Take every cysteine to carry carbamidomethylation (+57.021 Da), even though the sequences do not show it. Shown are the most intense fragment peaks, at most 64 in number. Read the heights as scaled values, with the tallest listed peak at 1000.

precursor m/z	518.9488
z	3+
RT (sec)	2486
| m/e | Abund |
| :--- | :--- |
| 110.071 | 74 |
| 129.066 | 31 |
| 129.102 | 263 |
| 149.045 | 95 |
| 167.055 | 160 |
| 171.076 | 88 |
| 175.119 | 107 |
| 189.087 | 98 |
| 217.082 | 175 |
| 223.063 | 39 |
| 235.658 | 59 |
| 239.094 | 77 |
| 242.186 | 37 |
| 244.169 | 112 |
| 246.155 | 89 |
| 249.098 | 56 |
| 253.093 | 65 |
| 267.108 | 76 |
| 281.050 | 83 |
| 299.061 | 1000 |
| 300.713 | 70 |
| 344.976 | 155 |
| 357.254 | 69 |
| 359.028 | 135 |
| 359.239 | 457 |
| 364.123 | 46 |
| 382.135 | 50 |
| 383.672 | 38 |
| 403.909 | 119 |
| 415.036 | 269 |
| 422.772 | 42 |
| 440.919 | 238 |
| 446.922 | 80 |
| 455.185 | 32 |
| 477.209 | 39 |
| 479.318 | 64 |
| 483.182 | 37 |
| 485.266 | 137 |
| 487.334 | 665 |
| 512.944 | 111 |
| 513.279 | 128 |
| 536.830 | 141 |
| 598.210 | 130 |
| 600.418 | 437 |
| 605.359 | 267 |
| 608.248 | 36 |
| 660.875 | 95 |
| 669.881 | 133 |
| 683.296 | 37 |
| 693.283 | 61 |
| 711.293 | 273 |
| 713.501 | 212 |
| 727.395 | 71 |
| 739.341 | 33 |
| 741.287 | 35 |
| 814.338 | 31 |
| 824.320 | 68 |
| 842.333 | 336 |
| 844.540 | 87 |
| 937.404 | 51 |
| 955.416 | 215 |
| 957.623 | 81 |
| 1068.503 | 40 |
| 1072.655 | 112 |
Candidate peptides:
- TDEHDLMLLKLAR (prob. 99%)
Monoisotopic mass: 1553.8236 Da
Share of listed intensity explained: 68%
Bonds covered: 12 of 12
Species: Homo sapiens
Measured neutral mass: 1553.825 Da
Order not fixed by the main ion series: none
Fragment annotation: 110.071 is H immonium, 175.119 is y1, 189.087 is a2, 217.082 is b2, 235.658 is y4-17^2+, 242.186 is internal LK, 244.169 is y4^2+, 246.155 is y2, 249.098 is internal EH-18, 253.093 is internal HD, 267.108 is internal EH, 300.713 is y5^2+, 357.254 is y6^2+, 359.239 is y3, 364.123 is internal DEH-18, 382.135 is internal DEH, 403.909 is y10^3+, 422.772 is y7^2+, 446.922 is y11^3+, 455.185 is a4, 479.318 is y8^2+, 483.182 is b4, 485.266 is y12^3+, 487.334 is y4, 512.944 is precursor-18^3+, 513.279 is precursor-18^3+ iso1, 536.830 is y9^2+, 598.210 is b5, 600.418 is y5, 605.359 is y10^2+, 660.875 is y11-18^2+, 669.881 is y11^2+, 683.296 is a6, 693.283 is b6-18, 711.293 is b6, 713.501 is y6, 727.395 is y12^2+, 814.338 is a7, 824.320 is b7-18, 842.333 is b7, 844.540 is y7, 937.404 is b8-18, 955.416 is b8, 957.623 is y8, 1068.503 is b9, 1072.655 is y9

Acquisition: Material from Homo sapiens was analysed. The sample was digested using trypsin. Fragmented by HCD.